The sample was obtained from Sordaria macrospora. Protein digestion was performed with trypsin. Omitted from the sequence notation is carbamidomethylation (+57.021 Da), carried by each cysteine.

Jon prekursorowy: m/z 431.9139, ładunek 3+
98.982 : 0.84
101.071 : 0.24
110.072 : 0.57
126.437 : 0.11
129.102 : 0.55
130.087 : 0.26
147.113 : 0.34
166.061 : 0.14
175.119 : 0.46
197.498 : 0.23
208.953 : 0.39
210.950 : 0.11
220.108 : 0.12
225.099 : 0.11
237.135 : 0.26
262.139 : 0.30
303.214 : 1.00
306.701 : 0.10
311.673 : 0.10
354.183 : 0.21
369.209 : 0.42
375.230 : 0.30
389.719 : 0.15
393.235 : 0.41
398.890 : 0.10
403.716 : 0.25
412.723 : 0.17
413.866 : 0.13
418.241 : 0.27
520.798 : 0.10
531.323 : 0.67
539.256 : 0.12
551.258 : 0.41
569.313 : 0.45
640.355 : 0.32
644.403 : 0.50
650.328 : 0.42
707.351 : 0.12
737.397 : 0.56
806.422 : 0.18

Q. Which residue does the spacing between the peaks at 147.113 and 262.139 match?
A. Spacing 115.026 -> aspartate (D), residue mass 115.027.

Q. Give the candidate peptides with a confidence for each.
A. RVHQEGVLLDK (near certain)

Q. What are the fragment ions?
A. 101.071 (imm Q), 110.072 (imm H), 129.102 (y1-H2O), 130.087 (y1-NH3), 147.113 (y1), 262.139 (y2), 354.183 (b6++), 375.230 (y3), 393.235 (b3), 403.716 (b7++), 569.313 (y10++), 644.403 (y6), 650.328 (b5), 707.351 (b6), 806.422 (b7)